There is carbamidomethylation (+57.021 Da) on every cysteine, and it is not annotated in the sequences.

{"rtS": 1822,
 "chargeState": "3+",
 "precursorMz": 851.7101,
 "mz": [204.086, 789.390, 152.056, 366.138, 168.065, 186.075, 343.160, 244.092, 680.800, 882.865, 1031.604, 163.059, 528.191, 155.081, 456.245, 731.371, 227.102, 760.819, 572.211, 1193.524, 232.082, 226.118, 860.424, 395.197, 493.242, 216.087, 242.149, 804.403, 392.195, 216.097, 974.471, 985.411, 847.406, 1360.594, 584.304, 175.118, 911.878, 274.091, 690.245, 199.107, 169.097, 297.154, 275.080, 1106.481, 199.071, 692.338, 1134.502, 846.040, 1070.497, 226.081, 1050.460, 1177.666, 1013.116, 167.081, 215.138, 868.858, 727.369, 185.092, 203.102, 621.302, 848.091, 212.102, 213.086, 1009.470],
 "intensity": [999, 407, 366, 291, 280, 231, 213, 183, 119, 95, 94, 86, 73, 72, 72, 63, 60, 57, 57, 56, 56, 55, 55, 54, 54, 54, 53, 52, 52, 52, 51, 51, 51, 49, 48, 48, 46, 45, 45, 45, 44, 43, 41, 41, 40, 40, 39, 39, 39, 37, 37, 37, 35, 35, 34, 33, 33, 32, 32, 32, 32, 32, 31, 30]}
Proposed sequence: NEVLQFSTNCPECNAPAQTNMK
Probability: 99%
Modifications: only the fixed ones | Chemical formula: C104H165N31O38S3 | Calculated mass: 2552.1094 Da | Share of listed intensity explained: 34% | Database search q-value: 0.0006 | Stretches of unproven order: N1-E2, S7-N9, P11-E12, N20-K22
Marked peaks: 216.097 -> a2 | 226.081 -> b2-18 | 244.092 -> b2 | 297.154 -> internal-PAQ | 343.160 -> b3 | 392.195 -> y3 | 395.197 -> y7(2+) | 456.245 -> b4 | 493.242 -> y4 | 572.211 -> internal-PECNA | 584.304 -> b5 | 621.302 -> y5 | 680.800 -> y12(2+) | 692.338 -> y6 | 731.371 -> b6 | 760.819 -> y13(2+) | 789.390 -> y7 | 846.040 -> prec-17(3+) | 860.424 -> y8 | 911.878 -> y16(2+) | 974.471 -> y9 | 985.411 -> y17(2+) | 1134.502 -> y10 | 1193.524 -> b10 | 1360.594 -> y12

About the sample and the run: The protein sample was treated with trypsin for digestion. The technique used to fragment the peptides was HCD.